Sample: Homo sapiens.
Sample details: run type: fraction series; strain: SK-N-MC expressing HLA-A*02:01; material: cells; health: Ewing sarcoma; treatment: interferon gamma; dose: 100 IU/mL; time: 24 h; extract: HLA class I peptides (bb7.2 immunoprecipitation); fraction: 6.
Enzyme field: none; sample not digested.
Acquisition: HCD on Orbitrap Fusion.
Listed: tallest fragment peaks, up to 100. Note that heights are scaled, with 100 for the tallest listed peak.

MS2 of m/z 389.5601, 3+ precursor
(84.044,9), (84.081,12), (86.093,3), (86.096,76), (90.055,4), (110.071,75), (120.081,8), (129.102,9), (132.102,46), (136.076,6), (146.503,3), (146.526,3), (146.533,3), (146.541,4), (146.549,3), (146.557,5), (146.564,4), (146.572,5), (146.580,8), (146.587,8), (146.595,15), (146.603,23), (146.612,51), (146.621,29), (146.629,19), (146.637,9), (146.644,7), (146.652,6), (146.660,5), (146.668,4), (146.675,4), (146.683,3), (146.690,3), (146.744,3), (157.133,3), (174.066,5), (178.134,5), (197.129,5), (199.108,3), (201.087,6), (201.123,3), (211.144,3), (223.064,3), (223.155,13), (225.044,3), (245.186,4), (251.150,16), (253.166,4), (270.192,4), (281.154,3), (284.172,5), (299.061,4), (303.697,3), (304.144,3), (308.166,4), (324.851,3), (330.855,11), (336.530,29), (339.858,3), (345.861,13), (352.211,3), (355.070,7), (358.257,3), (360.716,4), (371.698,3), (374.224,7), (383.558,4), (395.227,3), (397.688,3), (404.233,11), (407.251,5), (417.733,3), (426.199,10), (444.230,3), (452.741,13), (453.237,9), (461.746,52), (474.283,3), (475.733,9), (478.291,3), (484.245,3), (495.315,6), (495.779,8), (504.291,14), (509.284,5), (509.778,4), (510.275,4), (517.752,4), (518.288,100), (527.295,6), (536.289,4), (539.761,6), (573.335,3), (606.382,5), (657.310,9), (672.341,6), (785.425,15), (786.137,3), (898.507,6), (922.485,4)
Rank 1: HLRAKNSDLL (prob. 99%)
Elemental formula: C50H87N17O15 | Calculated monoisotopic mass: 1165.6568 Da | Share of listed intensity explained: 48% | From protein: Transcription factor Jun (JUN, P05412) | Order not shown by the fragments: H1-L2
Ions assigned: 84.081: immonium K-NH3, 86.096: immonium L/I, 110.071: immonium H, 132.102: y1, 223.155: a2, 245.186: y2, 251.150: b2, 270.192: LR internal, 303.697: b5^2+, 360.716: b6^2+, 383.558: parent-H2O^3+, 395.227: b7-H2O^2+, 404.233: b7^2+, 407.251: b3, 452.741: b8-H2O^2+, 453.237: b8-NH3^2+, 461.746: b8^2+, 478.291: b4, 509.284: b9-H2O^2+, 509.778: b9-NH3^2+, 510.275: b9-NH3^2+ M+1, 518.288: b9^2+, 606.382: b5, 898.507: y8-H2O, 922.485: b8